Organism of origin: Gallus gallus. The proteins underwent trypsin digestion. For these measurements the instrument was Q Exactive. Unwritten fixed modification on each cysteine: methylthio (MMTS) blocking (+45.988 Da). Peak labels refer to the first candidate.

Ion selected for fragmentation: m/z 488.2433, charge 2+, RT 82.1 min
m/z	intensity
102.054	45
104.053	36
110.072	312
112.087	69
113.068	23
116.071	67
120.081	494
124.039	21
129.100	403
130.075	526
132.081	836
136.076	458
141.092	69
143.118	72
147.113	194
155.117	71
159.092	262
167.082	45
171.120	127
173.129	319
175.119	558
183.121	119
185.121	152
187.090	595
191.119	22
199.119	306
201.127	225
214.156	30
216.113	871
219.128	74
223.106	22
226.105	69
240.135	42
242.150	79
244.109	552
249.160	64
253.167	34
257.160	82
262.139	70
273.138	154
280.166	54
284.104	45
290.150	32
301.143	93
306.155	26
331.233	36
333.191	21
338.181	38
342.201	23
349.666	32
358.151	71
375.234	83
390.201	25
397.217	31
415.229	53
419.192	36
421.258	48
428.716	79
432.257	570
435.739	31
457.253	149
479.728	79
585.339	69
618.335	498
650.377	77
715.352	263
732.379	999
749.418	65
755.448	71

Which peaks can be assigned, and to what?
y1 +R (175.119), y3 +TV (375.234), y4 +G (432.257), y5 +W (618.335), y6 +N (732.379), b2 +GW (244.109), b3 +N (358.151), y2-NH3 (257.160), y4-NH3 (415.229), y6-NH3 (715.352), a2 (216.113), parent-NH3²⁺ (479.728), R-NH3 immonium (112.087), W immonium (159.092)

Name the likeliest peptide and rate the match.
GWNWGTVR - 99%

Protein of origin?
FACT complex subunit SSRP1 (SSRP1, Q04678), residues 106 to 113.

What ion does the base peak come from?
At m/z 732.379 the ion is y6, which denotes the last 6 residues (NWGTVR), charge 1+.

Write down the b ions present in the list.
b2 and b3.

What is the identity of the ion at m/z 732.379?
It is y6 at m/z 732.379: the last 6 residues (NWGTVR), charge 1+.